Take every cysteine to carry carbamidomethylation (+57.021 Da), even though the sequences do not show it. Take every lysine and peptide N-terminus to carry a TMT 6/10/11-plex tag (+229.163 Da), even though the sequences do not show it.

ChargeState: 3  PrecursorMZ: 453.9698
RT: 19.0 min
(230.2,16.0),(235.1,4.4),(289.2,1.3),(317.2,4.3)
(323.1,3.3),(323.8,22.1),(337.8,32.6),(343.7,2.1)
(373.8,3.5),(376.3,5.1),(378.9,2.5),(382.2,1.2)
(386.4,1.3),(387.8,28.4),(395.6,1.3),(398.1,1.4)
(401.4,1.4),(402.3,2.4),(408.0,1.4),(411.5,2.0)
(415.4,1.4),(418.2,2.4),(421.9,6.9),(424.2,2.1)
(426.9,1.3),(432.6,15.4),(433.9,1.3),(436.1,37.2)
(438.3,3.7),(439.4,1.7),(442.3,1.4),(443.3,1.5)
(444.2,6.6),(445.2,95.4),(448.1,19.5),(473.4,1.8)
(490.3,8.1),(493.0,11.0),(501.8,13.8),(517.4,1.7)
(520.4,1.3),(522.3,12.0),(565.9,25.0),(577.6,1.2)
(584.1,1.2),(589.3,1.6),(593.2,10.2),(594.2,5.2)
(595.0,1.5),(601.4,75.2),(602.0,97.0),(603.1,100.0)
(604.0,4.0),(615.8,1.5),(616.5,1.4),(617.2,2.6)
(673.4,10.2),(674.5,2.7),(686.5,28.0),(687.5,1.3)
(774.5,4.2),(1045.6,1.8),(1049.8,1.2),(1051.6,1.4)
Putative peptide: KSVPGGK
Reliability: moderate
Runners-up: none close
Assigned peaks: 337.8 is b2(2+) | 343.7 is y5(2+) | 376.3 is y1 | 436.1 is b4(2+) | 448.1 is parent-H2O(3+) | 490.3 is y3 | 493.0 is b6(2+) | 686.5 is y5 | 687.5 is y5 iso1

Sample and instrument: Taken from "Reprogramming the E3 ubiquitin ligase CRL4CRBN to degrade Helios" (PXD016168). Taxon: Homo sapiens. Experimental condition: run type: fraction series; strain: Jurkat; material: cells; health: T-cell acute lymphoblastic leukemia cell line; time: 4 hours; tmt channels: vehicle (DMSO) x3, ALV1 1 µM, ALV2 1 µM; fraction: 11. Proteins were cut into peptides with trypsin. MS2 spectra: CID, acquired on Orbitrap Fusion Lumos. Fragment masses are of low resolution, good to about 0.5 m/z.